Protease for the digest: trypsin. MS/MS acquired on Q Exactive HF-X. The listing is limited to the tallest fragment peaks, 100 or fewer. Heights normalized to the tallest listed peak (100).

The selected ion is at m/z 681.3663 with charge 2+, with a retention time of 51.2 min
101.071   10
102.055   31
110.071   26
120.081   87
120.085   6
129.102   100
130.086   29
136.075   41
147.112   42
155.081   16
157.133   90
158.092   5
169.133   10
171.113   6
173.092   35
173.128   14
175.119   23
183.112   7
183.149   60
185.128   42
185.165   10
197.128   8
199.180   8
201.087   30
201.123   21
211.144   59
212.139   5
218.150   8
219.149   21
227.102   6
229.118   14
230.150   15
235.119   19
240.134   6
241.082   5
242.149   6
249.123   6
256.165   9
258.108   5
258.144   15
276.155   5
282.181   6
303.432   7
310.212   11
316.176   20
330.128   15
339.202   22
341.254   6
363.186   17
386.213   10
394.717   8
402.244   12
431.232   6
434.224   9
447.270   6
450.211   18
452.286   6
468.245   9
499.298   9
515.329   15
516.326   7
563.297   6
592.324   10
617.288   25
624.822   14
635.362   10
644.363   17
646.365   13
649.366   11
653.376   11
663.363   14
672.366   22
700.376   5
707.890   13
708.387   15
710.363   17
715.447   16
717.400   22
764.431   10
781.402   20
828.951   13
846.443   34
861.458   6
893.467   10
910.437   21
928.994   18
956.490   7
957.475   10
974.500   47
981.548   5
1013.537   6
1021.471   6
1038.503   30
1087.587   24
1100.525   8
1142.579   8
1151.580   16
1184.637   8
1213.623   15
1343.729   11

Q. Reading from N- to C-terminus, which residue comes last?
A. R, arginine.

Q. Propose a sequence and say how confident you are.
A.
1. LPIQEAFLGAM[Oxidation]R (99%)

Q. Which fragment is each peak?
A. 101.071 imm. Q | 102.055 imm. E | 120.081 imm. F | 158.092 y1-NH3 | 175.119 y1 | 183.149 a2 | 211.144 b2 | 242.149 LGA internal | 339.202 PIQ internal | 386.213 y4-CH4SO | 450.211 y4 | 452.286 b4 | 468.245 PIQE internal | 499.298 y5-CH4SO | 563.297 y5 | 624.822 y11++ | 646.365 y6-CH4SO | 649.366 prec-CH4SO++ | 672.366 prec-H2O++ | 710.363 y6 | 717.400 y7-CH4SO | 781.402 y7 | 846.443 y8-CH4SO | 910.437 y8 | 974.500 y9-CH4SO | 1021.471 y9-NH3 | 1038.503 y9 | 1087.587 y10-CH4SO | 1151.580 y10 | 1184.637 y11-CH4SO

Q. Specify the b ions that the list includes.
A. b2 and b4.

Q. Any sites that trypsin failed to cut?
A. Missed sites: 0.